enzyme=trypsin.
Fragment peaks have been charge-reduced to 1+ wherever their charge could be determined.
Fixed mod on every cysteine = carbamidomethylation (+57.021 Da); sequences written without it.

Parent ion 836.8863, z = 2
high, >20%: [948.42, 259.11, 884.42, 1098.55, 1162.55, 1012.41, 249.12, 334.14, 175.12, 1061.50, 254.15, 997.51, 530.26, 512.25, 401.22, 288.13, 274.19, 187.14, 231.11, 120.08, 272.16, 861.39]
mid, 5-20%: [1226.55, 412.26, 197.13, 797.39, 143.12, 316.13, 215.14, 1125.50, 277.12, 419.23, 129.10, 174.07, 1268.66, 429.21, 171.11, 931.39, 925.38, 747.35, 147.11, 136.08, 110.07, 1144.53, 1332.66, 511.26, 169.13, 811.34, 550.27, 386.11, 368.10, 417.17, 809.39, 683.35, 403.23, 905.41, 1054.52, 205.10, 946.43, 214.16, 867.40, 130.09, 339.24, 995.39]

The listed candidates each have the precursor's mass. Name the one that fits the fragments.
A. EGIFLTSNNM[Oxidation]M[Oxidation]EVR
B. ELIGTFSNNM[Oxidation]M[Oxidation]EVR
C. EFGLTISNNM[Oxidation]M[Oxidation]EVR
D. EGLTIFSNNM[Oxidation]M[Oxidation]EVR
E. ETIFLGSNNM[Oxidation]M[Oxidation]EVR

EFGLTISNNM[Oxidation]M[Oxidation]EVR, choice C.

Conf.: very strong, 99%
Explained peaks:
175.12	y1 +R
274.19	y2 +V
403.23	y3 +E
550.27	y4 +M[Oxidation]
811.34	y6 +NM[Oxidation]
925.38	y7 +N
1012.41	y8 +S
1125.50	y9 +I
1226.55	y10 +T
277.12	b2 +EF
334.14	b3 +G
747.35	y6-CH4SO
861.39	y7-CH4SO
948.42	y8-CH4SO
995.39	y8-NH3
1061.50	y9-CH4SO
1162.55	y10-CH4SO
1332.66	y12-CH4SO
259.11	b2-H2O
316.13	b3-H2O
429.21	b4-H2O
530.26	b5-H2O
249.12	a2
254.15	internal GLT-H2O
272.16	internal GLT
419.23	internal FGLT
120.08	imm(F)